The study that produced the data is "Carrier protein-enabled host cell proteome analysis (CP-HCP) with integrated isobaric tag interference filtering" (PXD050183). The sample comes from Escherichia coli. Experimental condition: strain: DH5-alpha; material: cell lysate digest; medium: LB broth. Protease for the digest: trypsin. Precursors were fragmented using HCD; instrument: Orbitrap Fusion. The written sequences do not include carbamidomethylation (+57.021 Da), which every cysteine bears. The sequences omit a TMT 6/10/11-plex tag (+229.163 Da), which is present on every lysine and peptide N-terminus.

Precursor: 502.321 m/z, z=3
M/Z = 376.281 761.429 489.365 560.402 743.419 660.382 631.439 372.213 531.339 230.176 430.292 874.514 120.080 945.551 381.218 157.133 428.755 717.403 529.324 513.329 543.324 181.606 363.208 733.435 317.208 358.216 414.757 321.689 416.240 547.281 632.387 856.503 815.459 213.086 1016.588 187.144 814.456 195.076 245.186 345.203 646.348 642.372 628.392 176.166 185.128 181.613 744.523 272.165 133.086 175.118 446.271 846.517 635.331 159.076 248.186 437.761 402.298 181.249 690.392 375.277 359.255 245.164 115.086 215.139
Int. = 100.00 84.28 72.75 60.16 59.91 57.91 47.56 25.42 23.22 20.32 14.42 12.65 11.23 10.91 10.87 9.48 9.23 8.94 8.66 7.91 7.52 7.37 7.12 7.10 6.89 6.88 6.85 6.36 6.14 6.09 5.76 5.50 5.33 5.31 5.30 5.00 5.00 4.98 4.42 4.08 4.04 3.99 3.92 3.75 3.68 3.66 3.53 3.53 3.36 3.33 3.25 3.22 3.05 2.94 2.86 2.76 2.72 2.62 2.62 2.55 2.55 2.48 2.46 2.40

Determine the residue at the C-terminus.
That is lysine (K).

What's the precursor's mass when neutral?
It comes to 1503.941 Da, via (m/z − 1.00728) × 3.

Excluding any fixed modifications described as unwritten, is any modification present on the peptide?
None.

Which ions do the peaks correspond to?
376.28 (y1); 761.43 (b5); 489.37 (y2); 560.40 (y3); 743.42 (b5-H2O); 660.38 (b4); 631.44 (y4); 531.34 (b3); 430.29 (b2); 874.51 (b6); 945.55 (b7); 529.32 (y8-H2O(2+)); 513.33 (b3-H2O); 733.44 (a5); 317.21 (b1); 632.39 (a4); 856.50 (b6-H2O); 1016.59 (b8); 245.19 (y2(2+)); 642.37 (b4-H2O); 744.52 (y5); 846.52 (a6); 402.30 (a2); 359.26 (y1-NH3)

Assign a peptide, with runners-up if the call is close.
SLTETLAAIK [confident, 99%]